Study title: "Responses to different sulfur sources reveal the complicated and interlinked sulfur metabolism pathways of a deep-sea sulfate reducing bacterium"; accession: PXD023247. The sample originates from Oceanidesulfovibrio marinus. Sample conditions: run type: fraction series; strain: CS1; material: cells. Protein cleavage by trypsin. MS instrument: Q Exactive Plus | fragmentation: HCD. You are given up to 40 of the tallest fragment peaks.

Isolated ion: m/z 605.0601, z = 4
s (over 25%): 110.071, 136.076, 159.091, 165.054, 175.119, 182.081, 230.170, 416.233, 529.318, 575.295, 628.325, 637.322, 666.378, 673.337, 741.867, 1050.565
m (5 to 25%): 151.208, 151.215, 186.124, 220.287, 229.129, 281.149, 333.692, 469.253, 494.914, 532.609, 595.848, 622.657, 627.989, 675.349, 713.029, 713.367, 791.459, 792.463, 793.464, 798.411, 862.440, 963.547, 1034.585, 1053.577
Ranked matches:
* [TMT6plex]-EVAHPNTTEHHIQWINVY | almost certain
Mods: a TMT 6/10/11-plex tag on the N-terminus
Calculated mass: 2416.2127 Da
Share of listed intensity explained: 58%
From protein: Neelaredoxin (DQK91_14115, A0A6P1ZET7)
Neutral mass: 2416.211 Da
Cleavage: one end was not made by the enzyme
Annotation:
182.081,y1
281.149,y2
529.318,b3
666.378,b4
333.692,b4^2
673.337,b10^2
741.867,b11^2
494.914,b11^3
798.411,b12^2
532.609,b12^3
862.440,b13^2
575.295,b13^3
637.322,b14^3
713.029,b16^3
110.071,imm H
136.076,imm Y
159.091,imm W
230.170,tag ion
713.367,b16^3 13C